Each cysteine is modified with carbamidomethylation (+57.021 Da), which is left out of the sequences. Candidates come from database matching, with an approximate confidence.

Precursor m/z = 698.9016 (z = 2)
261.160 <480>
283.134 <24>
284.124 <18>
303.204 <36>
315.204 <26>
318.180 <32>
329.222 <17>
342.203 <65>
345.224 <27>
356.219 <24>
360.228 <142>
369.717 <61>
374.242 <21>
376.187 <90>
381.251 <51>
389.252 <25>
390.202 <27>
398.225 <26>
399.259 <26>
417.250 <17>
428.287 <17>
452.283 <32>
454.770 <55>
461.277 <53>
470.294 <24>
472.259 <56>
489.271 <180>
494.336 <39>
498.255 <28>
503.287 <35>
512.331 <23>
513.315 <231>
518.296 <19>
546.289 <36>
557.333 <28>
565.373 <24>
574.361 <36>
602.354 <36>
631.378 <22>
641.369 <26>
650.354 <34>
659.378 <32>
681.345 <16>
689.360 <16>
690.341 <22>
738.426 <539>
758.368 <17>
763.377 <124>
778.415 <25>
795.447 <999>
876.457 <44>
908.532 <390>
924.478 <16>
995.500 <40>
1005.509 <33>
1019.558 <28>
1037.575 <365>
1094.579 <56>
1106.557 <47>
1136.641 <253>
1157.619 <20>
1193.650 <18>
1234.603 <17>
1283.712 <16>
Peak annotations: y_3 at 345.224, y_5 at 513.315, y_6 at 641.369, y_7 at 738.426, y_7²⁺ at 369.717, y_8 at 795.447, y_8²⁺ at 398.225, y_9 at 908.532, y_9²⁺ at 454.770, y_10 at 1037.575, y_11 at 1136.641, y_12 at 1283.712, b_2 at 261.160, b_3 at 360.228, b_4 at 489.271, b_5 at 602.354, b_6 at 659.378, y_8-NH3 at 778.415, y_10-H2O at 1019.558, a_4 at 461.277, a_5 at 574.361, a_6 at 631.378, int VEL at 342.203, int FVE at 376.187
Candidate sequences:
1) LFVELGPQPALGR | near certain, 99%
Modifications: none
Formula: C65H105N17O17
Theoretical neutral mass: 1395.7874 Da
Precursor error: +0.9 ppm
Intensity explained: 77%
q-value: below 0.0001
Protein's organism: Myxococcus xanthus
Observed mass: 1395.789 Da
Further peaks fit a co-eluting peptide: IQPLLEQFDPAK (2+, m/z 699.89): y_3 at 315.204, b_4 at 452.283, b_5 at 565.373, y_10 at 1157.619

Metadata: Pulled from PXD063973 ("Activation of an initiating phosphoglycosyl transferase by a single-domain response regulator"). Sampled organism(s): Myxococcus xanthus DK 1622. Sample details: strain: DK1622 background; material: cells. The protein sample was treated with trypsin for digestion. Spectra were recorded on Orbitrap Exploris 480 using HCD fragmentation.